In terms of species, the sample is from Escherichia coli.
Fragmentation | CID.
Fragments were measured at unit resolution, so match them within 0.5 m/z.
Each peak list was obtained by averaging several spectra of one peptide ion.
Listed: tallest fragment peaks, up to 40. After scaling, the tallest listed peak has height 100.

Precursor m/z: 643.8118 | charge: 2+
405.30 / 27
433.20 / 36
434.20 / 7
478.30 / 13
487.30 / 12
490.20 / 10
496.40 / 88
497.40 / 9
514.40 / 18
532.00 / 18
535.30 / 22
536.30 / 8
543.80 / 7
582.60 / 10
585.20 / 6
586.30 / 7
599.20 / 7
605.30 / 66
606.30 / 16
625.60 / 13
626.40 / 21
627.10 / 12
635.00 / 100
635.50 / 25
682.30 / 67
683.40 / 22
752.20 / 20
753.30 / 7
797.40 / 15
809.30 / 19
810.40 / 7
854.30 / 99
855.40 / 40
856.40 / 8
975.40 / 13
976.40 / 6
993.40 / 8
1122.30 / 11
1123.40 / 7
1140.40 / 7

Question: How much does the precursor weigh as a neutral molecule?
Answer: Using (m/z − 1.00728) × 2, the mass is 1285.609 Da.

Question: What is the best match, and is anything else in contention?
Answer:
#1 Q(-17.03)LAHGDFGPSFK (near certain)

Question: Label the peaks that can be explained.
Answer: 635.00 (prec-H2O(2+)), 854.30 (y8), 496.40 (y9(2+)), 682.30 (y6), 605.30 (b6), 855.40 (y8+i), 433.20 (b4), 405.30 (a4 or b8(2+)), 535.30 (y5), 683.40 (y6+i), 752.20 (b7), 809.30 (b8), 532.00 (y10(2+)), 606.30 (b6+i), 797.40 (y7), 975.40 (b10-H2O), 478.30 (y4), 487.30 (y9-H2O(2+)), 490.20 (b5), 993.40 (b10), 536.30 (y5+i), 1140.40 (b11), 810.40 (b8+i), 753.30 (b7+i), 434.20 (b4+i)

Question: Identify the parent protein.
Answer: Oligopeptide transport system permease protein OppB (oppB, P0AFH2), residues 69 to 80.